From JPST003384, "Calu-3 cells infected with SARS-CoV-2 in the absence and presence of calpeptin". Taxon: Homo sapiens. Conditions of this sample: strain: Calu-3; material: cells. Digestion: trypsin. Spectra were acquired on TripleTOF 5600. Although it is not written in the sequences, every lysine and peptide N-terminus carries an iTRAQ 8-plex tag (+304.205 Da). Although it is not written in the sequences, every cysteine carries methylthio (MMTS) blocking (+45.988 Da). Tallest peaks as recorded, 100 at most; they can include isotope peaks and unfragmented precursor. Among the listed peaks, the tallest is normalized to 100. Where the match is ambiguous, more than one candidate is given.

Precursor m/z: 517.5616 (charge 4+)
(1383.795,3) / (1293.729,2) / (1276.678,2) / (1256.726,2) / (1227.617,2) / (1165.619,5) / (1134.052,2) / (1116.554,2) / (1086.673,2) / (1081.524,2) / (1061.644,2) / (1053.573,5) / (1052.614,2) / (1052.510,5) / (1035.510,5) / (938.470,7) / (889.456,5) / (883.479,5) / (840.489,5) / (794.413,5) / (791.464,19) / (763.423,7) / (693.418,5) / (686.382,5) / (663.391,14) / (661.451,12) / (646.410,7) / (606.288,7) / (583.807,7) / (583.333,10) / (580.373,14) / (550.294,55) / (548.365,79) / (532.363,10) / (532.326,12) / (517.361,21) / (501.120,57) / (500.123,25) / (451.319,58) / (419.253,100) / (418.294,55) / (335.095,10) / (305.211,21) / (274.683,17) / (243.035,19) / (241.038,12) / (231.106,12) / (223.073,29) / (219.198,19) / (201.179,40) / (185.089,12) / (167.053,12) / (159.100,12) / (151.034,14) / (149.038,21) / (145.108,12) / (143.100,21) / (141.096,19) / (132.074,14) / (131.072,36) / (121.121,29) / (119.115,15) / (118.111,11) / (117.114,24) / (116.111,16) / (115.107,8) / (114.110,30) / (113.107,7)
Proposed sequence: NMLQFNLQILPK
How sure: confident, 99%
Mods: only the fixed ones; Molecular formula: C81[13C]14H159N23[15N]2O23S; Calculated monoisotopic mass: 2066.2172 Da; Precursor mass error: +0.1 ppm; Backbone bonds with an ion: 7 of 11; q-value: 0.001; Observed mass: 2066.217 Da
Ions assigned:
451.319 y(1)
548.365 y(2)
274.683 y(2)^2
661.451 y(3)
419.253 b(1)
550.294 b(2)
663.391 b(3)
1165.619 b(7)
1035.510 b(6)-NH3
1276.678 b(8)-NH3
305.211 intact tag
113.107 reporter ion
114.110 reporter ion
115.107 reporter ion
116.111 reporter ion
117.114 reporter ion
118.111 reporter ion
119.115 reporter ion
121.121 reporter ion